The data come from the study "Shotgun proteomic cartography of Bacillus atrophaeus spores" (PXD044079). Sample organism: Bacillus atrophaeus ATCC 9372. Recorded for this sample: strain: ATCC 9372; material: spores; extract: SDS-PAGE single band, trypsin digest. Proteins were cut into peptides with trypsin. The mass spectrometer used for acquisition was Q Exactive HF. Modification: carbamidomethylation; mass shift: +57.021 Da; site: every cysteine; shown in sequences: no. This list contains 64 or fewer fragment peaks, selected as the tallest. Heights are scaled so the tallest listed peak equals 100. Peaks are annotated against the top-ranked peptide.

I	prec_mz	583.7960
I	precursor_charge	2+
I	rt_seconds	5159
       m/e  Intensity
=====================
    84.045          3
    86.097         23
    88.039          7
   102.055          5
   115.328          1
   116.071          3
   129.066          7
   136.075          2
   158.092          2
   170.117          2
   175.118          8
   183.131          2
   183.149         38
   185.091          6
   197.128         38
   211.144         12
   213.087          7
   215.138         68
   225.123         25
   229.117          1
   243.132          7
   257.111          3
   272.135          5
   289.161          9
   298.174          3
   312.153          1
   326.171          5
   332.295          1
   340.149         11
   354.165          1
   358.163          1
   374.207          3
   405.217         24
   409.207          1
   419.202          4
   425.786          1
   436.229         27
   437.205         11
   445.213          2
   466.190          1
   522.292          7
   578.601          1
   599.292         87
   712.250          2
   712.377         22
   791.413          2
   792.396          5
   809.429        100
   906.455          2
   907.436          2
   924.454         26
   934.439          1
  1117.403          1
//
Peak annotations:
- 84.045: imm E-H2O
- 86.097: imm L/I
- 88.039: imm D
- 102.055: a1
- 136.075: imm Y
- 158.092: y1-NH3
- 175.118: y1
- 183.149: internal-PI-CO
- 185.091: internal-DP-CO
- 211.144: internal-PI
- 213.087: internal-DP
- 215.138: a2
- 225.123: b2-H2O
- 229.117: internal-ID
- 243.132: b2
- 272.135: y2-NH3
- 289.161: y2
- 326.171: internal-IDP
- 340.149: b3-H2O
- 358.163: b3
- 374.207: internal-PIY
- 405.217: y6^2
- 419.202: y3-NH3
- 436.229: y3
- 437.205: b4-H2O
- 599.292: y4
- 712.377: y5
- 792.396: y6-NH3
- 809.429: y6
- 907.436: y7-NH3
- 924.454: y7
Match: EIDPIYFNR
Certainty: confident, 99%
Molecular formula: C54H79N13O16 | Error: +0.6 ppm | Cleavages seen: 7 of 8 | Measured neutral mass: 1165.577 Da | Residues whose order the peaks leave open: E1-I2